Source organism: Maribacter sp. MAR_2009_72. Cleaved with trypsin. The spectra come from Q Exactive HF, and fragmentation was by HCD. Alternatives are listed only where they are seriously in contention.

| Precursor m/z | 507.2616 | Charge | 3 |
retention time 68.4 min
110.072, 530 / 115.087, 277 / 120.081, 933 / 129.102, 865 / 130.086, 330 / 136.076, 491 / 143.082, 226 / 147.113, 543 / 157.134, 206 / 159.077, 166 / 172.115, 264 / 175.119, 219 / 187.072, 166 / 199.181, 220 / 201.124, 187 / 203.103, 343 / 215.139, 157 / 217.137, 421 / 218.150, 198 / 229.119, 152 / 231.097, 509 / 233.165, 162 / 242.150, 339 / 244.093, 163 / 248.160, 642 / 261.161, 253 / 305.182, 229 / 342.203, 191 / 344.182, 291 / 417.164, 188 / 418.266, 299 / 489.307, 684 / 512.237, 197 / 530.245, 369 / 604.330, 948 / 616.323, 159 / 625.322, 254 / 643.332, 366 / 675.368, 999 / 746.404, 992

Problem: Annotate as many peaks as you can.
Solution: {"y1 +K": 147.113, "y2 +T": 248.160, "y4 +GI": 418.266, "y5 +A": 489.307, "y6 +D": 604.330, "y7 +A": 675.368, "y8 +A": 746.404, "b2 +TE": 231.097, "b3 +L": 344.182, "b6 +IDA": 643.332, "y1-H2O": 129.102, "y1-NH3": 130.086, "y4-NH3^2": 201.124, "b6-H2O": 625.322, "a2": 203.103, "int(AA-CO)": 115.087, "int(AA)": 143.082, "int(DA-CO)": 159.077, "int(DA)": 187.072, "int(IT)": 215.139, "int(ID)": 229.119, "int(AGI)": 242.150, "int(DAG)": 244.093, "int(LID)": 342.203}

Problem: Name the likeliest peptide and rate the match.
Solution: TELIDAMAADAGITK
Conf.: 0.99
Runners-up: none

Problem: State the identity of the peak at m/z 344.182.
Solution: m/z 344.182 = b3; the first 3 residues (TEL), charge 1+.

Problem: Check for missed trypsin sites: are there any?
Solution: There are none.